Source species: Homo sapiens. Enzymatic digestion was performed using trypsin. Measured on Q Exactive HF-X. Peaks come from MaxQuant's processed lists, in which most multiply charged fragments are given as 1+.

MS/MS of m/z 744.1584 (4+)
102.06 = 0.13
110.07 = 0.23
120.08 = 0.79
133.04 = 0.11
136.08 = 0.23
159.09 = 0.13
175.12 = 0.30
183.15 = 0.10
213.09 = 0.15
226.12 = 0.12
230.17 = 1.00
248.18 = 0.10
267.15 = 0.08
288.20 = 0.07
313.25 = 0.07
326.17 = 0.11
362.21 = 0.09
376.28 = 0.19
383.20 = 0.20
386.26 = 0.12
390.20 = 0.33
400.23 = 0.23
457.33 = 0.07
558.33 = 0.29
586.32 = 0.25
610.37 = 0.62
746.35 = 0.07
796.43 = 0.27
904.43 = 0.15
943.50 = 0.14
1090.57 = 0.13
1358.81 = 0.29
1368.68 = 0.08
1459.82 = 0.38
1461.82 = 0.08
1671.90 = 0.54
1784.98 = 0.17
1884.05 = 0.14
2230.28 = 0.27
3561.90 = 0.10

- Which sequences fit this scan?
  [+229.1629]-C[+57.0215]PVC[+57.0215]TGVVK[+229.1629]PDIVFFGEPLPQR - confident

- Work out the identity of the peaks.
  230.17 [whole tag], 120.08 [F immonium], 610.37 [y5], 1671.90 [b11], 1459.82 [b9], 390.20 [b1], 175.12 [y1], 558.33 [a3], 796.43 [y7], 586.32 [b3], 400.23 [y3], 383.20 [y3-NH3], 1784.98 [b12], 213.09 [internal PD], 904.43 [b6], 1884.05 [b13], 943.50 [y8], 1090.57 [y9], 102.06 [E immonium], 226.12 [internal PQ], 133.04 [C(cam) immonium], 326.17 [internal PDI], 362.21 [a1], 746.35 [b4], 457.33 [internal VK[+229.1629]]

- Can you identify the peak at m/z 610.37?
  That's y5 at m/z 610.37, in other words the last 5 residues (PLPQR), charge 1+.